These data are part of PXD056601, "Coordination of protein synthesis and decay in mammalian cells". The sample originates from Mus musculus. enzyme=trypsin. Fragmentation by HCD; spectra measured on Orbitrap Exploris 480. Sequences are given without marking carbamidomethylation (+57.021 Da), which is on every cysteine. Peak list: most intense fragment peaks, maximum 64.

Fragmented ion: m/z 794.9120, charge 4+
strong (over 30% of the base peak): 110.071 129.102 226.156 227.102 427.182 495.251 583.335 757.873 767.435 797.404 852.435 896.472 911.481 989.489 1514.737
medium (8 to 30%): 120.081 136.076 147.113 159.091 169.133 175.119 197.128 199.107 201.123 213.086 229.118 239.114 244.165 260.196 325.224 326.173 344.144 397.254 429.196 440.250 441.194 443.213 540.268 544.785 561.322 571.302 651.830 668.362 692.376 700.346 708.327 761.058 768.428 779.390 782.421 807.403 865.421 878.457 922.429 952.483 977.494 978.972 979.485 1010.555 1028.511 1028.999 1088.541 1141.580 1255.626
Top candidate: VPEVDIKDPKVDIDVPDVDVHGPDWHLK [0.99]
Modified residues: none; Molecular formula: C144H222N36O45; Explained intensity: 72%; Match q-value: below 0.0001; Organism: Mus musculus; Precursor neutral mass: 3175.619 Da
Fragment assignments: 110.071 -> Imm-H; 129.102 -> y1-H2O; 147.113 -> y1; 159.091 -> Imm-W; 169.133 -> a2; 197.128 -> b2; 199.107 -> int. PE-CO; 201.123 -> int. EV-CO; 213.086 -> int. DP; 226.156 -> int. PK; 227.102 -> int. PE; 229.118 -> int. EV; 260.196 -> y2; 325.224 -> int. PKV; 326.173 -> b3; 344.144 -> int. EVD; 397.254 -> y3; 427.182 -> int. DVPD; 429.196 -> int. DVDV; 440.250 -> int. DPKV; 441.194 -> int. PEVD; 443.213 -> int. VDID; 495.251 -> y8++; 540.268 -> b5; 544.785 -> y9++; 583.335 -> y4; 651.830 -> y11++; 668.362 -> b12++; 700.346 -> y12-H2O++; 757.873 -> y13++; 761.058 -> y20+++; 782.421 -> b14++; 807.403 -> y14++; 852.435 -> y7; 878.457 -> b8-H2O; 896.472 -> b8; 978.972 -> y17++; 989.489 -> y8; 1028.511 -> y18++; 1514.737 -> y13